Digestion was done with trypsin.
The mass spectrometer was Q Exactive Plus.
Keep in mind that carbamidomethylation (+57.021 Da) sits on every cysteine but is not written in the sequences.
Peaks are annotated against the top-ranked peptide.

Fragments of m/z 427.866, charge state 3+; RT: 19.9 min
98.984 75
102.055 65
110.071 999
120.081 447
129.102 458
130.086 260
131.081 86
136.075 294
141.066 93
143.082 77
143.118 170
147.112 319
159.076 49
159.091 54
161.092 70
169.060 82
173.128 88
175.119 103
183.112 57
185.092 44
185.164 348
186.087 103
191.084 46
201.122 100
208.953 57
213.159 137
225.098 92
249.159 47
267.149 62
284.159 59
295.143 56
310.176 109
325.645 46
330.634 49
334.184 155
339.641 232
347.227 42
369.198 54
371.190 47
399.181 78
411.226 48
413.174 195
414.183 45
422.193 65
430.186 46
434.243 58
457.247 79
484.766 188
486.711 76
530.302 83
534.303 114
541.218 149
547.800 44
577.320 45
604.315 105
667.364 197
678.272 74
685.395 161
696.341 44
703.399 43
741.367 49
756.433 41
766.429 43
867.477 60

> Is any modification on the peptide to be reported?
No, nothing to report.

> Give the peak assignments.
147.112  y1
310.176  y2
457.247  y3
604.315  y4
741.367  y5
371.190  y5²⁺
225.098  b2
541.218  b5
678.272  b6
339.641  b6²⁺
413.174  b7²⁺
486.711  b8²⁺
129.102  y1-H2O
130.086  y1-NH3
330.634  b6-H2O²⁺
422.193  precursor-NH3³⁺
186.087  internal-GQ
267.149  internal-FF-CO
295.143  internal-FF
110.071  imm(H)
120.081  imm(F)
136.075  imm(Y)

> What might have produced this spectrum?
- HSMGQHFFYK	secure

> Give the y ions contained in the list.
y1, y2, y3, y4 and y5.

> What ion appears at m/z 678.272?
The identity of the m/z 678.272 peak is b6: the first 6 residues (HSMGQH), charge 1+.